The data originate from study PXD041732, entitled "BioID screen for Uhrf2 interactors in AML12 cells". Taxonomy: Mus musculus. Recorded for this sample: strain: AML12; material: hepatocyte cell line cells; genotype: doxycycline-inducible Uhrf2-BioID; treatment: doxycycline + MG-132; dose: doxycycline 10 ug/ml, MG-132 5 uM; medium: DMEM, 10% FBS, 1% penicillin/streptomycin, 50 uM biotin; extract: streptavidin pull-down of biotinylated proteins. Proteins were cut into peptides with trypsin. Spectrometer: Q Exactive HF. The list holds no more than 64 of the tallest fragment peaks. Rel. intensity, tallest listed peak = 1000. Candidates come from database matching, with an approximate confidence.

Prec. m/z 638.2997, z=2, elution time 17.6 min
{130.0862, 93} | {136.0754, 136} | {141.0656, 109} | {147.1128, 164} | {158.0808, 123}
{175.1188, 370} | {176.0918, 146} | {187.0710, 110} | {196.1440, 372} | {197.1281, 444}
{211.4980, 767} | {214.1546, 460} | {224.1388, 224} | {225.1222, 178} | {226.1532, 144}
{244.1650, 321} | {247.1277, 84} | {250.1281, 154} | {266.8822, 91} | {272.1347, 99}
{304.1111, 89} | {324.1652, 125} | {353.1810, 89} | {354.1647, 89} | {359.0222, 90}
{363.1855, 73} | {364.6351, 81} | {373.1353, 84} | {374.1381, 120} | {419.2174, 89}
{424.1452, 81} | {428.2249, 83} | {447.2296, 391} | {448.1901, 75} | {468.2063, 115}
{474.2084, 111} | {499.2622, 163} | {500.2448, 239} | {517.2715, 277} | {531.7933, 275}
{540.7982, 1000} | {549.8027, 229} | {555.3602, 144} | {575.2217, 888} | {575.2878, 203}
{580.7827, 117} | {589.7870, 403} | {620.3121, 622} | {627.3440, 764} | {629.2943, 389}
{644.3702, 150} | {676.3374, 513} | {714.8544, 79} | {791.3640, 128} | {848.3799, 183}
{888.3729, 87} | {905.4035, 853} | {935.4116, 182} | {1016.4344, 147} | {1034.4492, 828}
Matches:
1. QLEGGDTQGTNR [0.99]
PTMs: none; Chemical formula: C49H82N18O22; Explained intensity: 35%; Backbone bonds with an ion: 8 of 11; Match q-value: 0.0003; Measured neutral mass: 1274.585 Da; Stretches of unproven order: Q1-L2, G9-N11
Interpreted peaks: 175.12 [y1] | 214.15 [a2] | 224.14 [b2-H2O] | 225.12 [b2-NH3] | 272.13 [y2-NH3] | 353.18 [b3-H2O] | 354.16 [b3-NH3] | 447.23 [y4] | 468.21 [b5-NH3] | 575.29 [y5] | 629.29 [precursor-H2O²⁺] | 676.34 [y6] | 791.36 [y7] | 848.38 [y8] | 888.37 [y9-NH3] | 905.40 [y9] | 1016.43 [y10-H2O] | 1034.45 [y10]